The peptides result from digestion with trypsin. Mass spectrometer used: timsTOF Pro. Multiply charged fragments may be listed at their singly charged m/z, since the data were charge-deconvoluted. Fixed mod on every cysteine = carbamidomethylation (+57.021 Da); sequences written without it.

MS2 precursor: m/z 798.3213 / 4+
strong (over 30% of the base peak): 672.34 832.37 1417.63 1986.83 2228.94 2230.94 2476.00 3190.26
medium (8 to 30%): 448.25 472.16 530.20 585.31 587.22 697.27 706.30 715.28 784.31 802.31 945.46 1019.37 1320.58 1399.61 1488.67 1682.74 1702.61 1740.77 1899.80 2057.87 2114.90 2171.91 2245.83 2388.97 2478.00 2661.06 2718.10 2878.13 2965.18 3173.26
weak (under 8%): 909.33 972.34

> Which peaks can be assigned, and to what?
448.25 y4; 585.31 y5; 672.34 y6; 832.37 y7; 945.46 y8; 1320.58 y12; 1417.63 y13; 1488.67 y14; 1682.74 y16; 1899.80 y18; 1986.83 y19; 2057.87 y20; 2114.90 y21; 2171.91 y22; 2228.94 y23; 2388.97 y24; 2476.00 y25; 2661.06 y28; 2718.10 y29; 2878.13 y30; 2965.18 y31; 530.20 b6; 587.22 b7; 715.28 b9; 802.31 b10; 1019.37 b12; 1702.61 b20; 2245.83 b26; 1399.61 y13-H2O; 697.27 b9-H2O; 784.31 b10-H2O; 3190.26 precursor; 472.16 internal-CSHS

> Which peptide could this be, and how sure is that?
GPASCGGGASCGGGASCGGHAPCGSALCSHSVSR
Certainty: 98%
Also possible: nothing close

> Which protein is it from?
Tektin-5 (Tekt5, G5E8A8), residues 515 to 548.

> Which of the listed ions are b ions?
b6, b7, b9, b10, b12, b20 and b26.

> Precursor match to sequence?
Computed m/z 798.3236, giving -2.8 ppm error.